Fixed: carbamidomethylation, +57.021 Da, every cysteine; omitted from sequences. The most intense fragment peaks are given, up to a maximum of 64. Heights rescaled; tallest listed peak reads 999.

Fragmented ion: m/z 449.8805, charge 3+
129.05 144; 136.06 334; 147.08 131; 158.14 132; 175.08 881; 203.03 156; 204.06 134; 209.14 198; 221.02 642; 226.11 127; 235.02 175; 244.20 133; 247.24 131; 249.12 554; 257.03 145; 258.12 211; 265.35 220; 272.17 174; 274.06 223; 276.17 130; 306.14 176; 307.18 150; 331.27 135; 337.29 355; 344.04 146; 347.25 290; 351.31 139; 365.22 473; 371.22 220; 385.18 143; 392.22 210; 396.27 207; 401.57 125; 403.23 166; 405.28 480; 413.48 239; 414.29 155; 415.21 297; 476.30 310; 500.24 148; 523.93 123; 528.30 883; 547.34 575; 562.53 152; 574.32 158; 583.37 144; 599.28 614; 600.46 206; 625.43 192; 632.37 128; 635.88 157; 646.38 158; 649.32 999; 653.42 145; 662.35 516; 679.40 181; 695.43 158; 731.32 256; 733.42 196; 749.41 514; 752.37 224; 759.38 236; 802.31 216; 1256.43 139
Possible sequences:
1. HAGVYASDAEAEK [99%]
Modifications: none; Calculated mass: 1346.6103 Da; Share of listed intensity explained: 37%; Order not shown by the fragments: H1-A2, G3-V4
Peak annotations: 136.06 immonium Y, 147.08 y1, 209.14 b2, 276.17 y2, 337.29 a4, 344.04 b7^2, 347.25 y3, 365.22 b4, 392.22 b8-18^2, 476.30 y4, 528.30 b5, 547.34 y5, 599.28 b6, 600.46 b6 iso1, 662.35 y6, 731.32 y7-18, 749.41 y7

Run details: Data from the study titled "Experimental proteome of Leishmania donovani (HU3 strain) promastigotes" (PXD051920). The sample was prepared from Leishmania donovani. Sample conditions: strain: HU3; material: promastigote cells; time: mid-logarithmic growth phase; medium: RPMI with 10% fetal bovine serum and hemin. Digest: trypsin. Acquisition instrument: LTQ Orbitrap Velos. MS2 resolution: low (0.5 m/z tolerance).